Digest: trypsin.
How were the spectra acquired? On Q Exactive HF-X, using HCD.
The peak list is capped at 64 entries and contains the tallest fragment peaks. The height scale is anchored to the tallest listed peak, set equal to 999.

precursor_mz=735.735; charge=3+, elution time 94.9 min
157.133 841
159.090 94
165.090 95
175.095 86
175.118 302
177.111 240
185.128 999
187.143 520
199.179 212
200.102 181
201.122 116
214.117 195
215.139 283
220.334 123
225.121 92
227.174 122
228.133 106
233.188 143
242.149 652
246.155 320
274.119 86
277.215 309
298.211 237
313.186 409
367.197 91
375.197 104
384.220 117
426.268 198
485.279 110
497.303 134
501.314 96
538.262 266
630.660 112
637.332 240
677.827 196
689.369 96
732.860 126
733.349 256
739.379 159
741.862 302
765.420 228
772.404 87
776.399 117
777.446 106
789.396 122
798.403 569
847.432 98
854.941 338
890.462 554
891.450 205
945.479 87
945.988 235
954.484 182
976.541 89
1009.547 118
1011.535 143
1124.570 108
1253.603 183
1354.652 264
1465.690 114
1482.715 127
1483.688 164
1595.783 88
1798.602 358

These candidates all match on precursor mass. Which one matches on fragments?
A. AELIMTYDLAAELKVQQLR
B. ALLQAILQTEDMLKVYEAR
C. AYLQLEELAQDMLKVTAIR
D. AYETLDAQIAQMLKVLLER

ALLQAILQTEDMLKVYEAR, candidate B. Matched b and y fragment ions: 1 for A, 22 for B, 2 for C and 2 for D.

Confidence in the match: confident, 99%
Annotation: a(2) (157.133); y(1) (175.118); b(2) (185.128); internal LL-CO (199.179); internal QA (200.102); internal LL (227.174); internal LQ (242.149); y(2) (246.155); b(3) (298.211); internal LQA (313.186); y(3) (375.197); b(4) (426.268); b(5) (497.303); y(4) (538.262); y(5) (637.332); y(11)²⁺ (677.827); y(12)-H2O²⁺ (732.860); y(12)-NH3²⁺ (733.349); y(12)²⁺ (741.862); y(6) (765.420); y(13)-H2O²⁺ (789.396); y(13)²⁺ (798.403); y(14)²⁺ (854.941); y(15)²⁺ (890.462); y(16)-H2O²⁺ (945.479); y(16)-NH3²⁺ (945.988); y(16)²⁺ (954.484); y(8) (1009.547); y(9) (1124.570); y(10) (1253.603); y(11) (1354.652); y(12)-NH3 (1465.690); y(12) (1482.715); y(13) (1595.783)